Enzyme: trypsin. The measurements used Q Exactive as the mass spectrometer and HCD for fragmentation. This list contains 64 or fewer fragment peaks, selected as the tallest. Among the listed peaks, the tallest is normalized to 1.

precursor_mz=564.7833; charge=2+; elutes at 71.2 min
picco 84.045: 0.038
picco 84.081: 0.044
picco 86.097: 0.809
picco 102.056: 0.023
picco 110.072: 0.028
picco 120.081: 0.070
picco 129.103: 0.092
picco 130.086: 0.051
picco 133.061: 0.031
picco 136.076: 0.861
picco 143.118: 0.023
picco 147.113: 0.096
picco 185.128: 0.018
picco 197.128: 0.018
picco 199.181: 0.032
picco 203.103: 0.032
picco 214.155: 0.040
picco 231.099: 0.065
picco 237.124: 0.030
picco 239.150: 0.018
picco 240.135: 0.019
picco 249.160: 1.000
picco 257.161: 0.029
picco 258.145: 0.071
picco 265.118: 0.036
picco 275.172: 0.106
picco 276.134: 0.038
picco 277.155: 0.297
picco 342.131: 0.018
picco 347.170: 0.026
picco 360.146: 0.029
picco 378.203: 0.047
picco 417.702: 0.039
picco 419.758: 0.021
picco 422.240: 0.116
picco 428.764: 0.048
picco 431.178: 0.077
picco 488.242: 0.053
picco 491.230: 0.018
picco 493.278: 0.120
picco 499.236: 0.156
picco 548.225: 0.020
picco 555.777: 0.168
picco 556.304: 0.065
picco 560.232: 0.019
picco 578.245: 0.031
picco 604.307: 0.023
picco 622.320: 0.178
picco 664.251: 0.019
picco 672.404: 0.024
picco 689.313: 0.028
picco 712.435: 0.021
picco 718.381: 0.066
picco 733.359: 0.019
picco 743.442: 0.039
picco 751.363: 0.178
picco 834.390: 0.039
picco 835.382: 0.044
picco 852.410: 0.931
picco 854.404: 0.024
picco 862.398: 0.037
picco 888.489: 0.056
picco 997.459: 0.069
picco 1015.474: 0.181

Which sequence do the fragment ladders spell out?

Precursor neutral mass is 1127.552 Da (m/z 564.7833, charge state 2+).

The y series is read from the C-terminus and starts from water plus a proton (19.018):
y1 147.113: +128.095 = K
y2 275.172: +128.059 = Q
y3 422.240: +147.068 = F
y4 493.278: +71.038 = A
y5 622.320: +129.042 = E
y6 751.363: +129.043 = E
y7 852.410: +101.047 = T
y8 1015.474: +163.064 = Y
Gap from the last y ion to MH+: 113.09 = L/I

b ladder, starting at 1.007 for a proton, read from the N-terminus:
b2 277.155: +276.148 = a gap (could be L/I + Y, in either order)
b3 378.203: +101.048 = T

Match: LYTEEAFQK, calculated mass 1127.550 Da. These steps cannot tell L from I.

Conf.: high, 99%
Ion assignments: [(84.045, "immonium E-H2O"), (84.081, "immonium K-NH3"), (86.097, "immonium L/I"), (102.056, "immonium E"), (120.081, "immonium F"), (129.103, "y1-H2O"), (130.086, "y1-NH3"), (136.076, "immonium Y"), (147.113, "y1"), (203.103, "internal-TE-CO"), (231.099, "internal-TE"), (237.124, "internal-YT-CO"), (249.160, "a2"), (257.161, "y2-H2O"), (258.145, "y2-NH3"), (265.118, "internal-YT"), (275.172, "y2"), (276.134, "internal-FQ"), (277.155, "b2"), (347.170, "internal-AFQ"), (378.203, "b3"), (417.702, "y7-H2O²⁺"), (422.240, "y3"), (431.178, "internal-TEEA"), (493.278, "y4"), (499.236, "y8-H2O²⁺"), (555.777, "precursor-H2O²⁺"), (604.307, "y5-H2O"), (622.320, "y5"), (689.313, "b6-H2O"), (733.359, "y6-H2O"), (751.363, "y6"), (835.382, "y7-NH3"), (852.410, "y7"), (997.459, "y8-H2O"), (1015.474, "y8")]